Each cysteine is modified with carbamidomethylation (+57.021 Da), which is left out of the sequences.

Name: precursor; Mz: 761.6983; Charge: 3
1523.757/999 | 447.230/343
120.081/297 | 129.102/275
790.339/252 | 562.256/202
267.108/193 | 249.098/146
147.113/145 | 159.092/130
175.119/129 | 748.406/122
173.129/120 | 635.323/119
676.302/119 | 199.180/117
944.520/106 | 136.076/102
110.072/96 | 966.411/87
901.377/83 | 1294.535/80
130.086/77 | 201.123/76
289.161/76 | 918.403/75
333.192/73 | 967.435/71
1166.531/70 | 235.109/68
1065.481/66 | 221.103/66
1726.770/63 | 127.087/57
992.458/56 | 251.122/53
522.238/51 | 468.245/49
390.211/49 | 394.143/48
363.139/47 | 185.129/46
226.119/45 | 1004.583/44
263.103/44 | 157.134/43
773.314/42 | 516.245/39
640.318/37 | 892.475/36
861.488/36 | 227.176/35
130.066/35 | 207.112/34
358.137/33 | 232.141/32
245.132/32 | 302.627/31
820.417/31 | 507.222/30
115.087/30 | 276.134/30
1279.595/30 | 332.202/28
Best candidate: IIKDFMIQGGDFQNNN[+0.9840]GTGGR (prob. 99%)
Mods: deamidation on N16; Theoretical neutral mass: 2282.0750 Da; Mass error: -0.8 ppm; Matched intensity: 36%; Cleavages seen: 14 of 20; Measured neutral mass: 2282.073 Da; Residues the ladder does not order: K3-M6, G9-D11
Fragment ions:
447.230,y5
120.081,Imm-F
790.339,y8
562.256,y6
175.119,y1
748.406,b6
676.302,y7
199.180,a2
901.377,y9-NH3
1294.535,y13
289.161,y3
918.403,y9
1065.481,y10
522.238,int KDFM
390.211,y4
394.143,int DFM
773.314,y8-NH3
861.488,b7
227.176,b2
358.137,int QGGD
232.141,y2

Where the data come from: Sample origin: Brachypodium distachyon. Co-IP eluates run briefly on 12.5% SDS-PAGE, excised as single band, reduced, alkylated, in-gel trypsin digested; nanoLC on C18 PepMap 25 cm, 30 min gradient; Q Exactive HF-X top-15 DDA with HCD. Sample conditions: material: leaf; health: healthy; extract: co-immunoprecipitation eluate, in-gel trypsin digest. The peptides result from digestion with trypsin. Multiply charged fragments may be listed at their singly charged m/z, since the data were charge-deconvoluted.